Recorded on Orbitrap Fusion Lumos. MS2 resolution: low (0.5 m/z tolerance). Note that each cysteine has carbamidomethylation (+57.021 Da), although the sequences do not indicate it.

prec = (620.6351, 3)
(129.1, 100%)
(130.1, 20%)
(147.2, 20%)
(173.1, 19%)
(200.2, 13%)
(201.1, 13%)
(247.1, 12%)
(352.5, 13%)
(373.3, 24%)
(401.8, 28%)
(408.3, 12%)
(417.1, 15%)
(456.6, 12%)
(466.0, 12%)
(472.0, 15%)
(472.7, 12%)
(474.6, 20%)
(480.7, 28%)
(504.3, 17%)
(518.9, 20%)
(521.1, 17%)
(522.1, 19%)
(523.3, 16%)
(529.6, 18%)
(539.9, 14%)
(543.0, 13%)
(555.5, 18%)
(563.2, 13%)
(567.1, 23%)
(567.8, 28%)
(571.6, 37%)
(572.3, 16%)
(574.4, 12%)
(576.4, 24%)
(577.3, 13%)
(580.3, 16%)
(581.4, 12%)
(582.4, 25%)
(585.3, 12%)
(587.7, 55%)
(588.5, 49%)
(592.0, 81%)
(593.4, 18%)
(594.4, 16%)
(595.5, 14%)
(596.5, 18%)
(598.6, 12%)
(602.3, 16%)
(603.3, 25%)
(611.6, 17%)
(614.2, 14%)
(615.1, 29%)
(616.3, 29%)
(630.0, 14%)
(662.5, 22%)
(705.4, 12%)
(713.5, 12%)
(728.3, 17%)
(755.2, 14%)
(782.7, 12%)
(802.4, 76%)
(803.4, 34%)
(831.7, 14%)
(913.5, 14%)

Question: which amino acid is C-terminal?
K (lysine).

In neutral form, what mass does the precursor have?
The value is 1858.883 Da, the product of (m/z − 1.00728) and 3.

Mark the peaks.
y1	147.2
y6	705.4
y12^2+	662.5
y1-18	129.1
b8-98^2+	417.1
b7^2+ or y7^2+	401.8
b8^2+ or y8^2+	466.0
y7 or b7	802.4
precursor-98^3+	587.7

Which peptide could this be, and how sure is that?
KLKS[+79.9663]PPAQQPGNEEEK - near certain

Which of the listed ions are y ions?
y1, y6 and y12.